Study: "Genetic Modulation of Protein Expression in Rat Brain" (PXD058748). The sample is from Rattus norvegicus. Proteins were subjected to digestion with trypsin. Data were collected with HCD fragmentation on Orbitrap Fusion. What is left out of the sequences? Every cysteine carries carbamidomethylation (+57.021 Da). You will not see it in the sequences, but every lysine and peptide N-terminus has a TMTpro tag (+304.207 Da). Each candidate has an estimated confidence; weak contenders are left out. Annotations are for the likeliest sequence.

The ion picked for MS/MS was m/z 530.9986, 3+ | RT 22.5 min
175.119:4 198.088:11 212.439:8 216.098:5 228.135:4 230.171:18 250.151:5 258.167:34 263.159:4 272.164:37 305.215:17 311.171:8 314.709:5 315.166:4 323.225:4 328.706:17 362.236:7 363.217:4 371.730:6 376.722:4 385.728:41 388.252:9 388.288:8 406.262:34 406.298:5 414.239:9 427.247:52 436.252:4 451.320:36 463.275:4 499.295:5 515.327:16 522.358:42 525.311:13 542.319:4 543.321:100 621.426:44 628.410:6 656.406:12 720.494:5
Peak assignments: y1 (451.320) | y2 (522.358) | y3 (621.426) | y4 (720.494) | b1 (406.262) | b2 (543.321) | b2 2+ (272.164) | b3 (656.406) | b3 2+ (328.706) | b4 2+ (385.728) | b5 2+ (436.252) | b2-H2O (525.311) | b2-H2O 2+ (263.159) | b4-H2O 2+ (376.722) | b5-H2O 2+ (427.247) | a2 (515.327) | a3 (628.410) | internal-NT-H2O (198.088) | internal-NT (216.098) | internal-IN (228.135) | internal-NTV (315.166) | whole tag (305.215)
Peptide matches:
- THINTVVAK (99%)
PTMs: only the fixed ones
Formula: C59[13C]14H125N15[15N]4O19
Theoretical neutral mass: 1589.9750 Da
Intensity explained: 77%
From protein: Reticulon-1 (Rtn1, Q64548)
Position in protein: 756-764
Order not shown by the fragments: none